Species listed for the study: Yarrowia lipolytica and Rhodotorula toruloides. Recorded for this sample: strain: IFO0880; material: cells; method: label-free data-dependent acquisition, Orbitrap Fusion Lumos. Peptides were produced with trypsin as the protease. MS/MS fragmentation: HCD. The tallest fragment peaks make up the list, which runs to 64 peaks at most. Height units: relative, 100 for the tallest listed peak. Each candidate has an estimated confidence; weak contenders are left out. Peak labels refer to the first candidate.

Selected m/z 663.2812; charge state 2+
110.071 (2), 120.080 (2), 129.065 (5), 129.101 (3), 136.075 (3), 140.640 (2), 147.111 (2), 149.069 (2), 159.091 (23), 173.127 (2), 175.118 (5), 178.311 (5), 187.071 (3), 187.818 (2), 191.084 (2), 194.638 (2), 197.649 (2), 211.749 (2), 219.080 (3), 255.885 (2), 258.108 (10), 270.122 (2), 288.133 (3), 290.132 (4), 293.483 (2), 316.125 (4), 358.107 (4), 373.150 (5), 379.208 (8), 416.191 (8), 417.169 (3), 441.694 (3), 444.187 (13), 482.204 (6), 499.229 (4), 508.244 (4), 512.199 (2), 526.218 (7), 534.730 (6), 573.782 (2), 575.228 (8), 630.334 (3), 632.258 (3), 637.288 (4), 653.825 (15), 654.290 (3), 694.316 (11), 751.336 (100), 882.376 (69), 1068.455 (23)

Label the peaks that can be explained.
* 175.118 = y1
* 379.208 = y3
* 508.244 = y4
* 637.288 = y5
* 694.316 = y6
* 751.336 = y7
* 882.376 = y8
* 441.694 = y8++
* 1068.455 = y9
* 534.730 = y9++
* 129.065 = b2
* 258.108 = b3
* 444.187 = b4
* 575.228 = b5
* 632.258 = b6
* 526.218 = y9-NH3++
* 416.191 = a4
* 187.071 = internal GE
* 373.150 = internal GEW
* 120.080 = imm(F)
* 159.091 = imm(W)

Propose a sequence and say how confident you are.
AGEWMGGEEGFR, probability 99%

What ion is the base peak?
m/z 751.336: y7, the last 7 residues (GGEEGFR), charge 1+.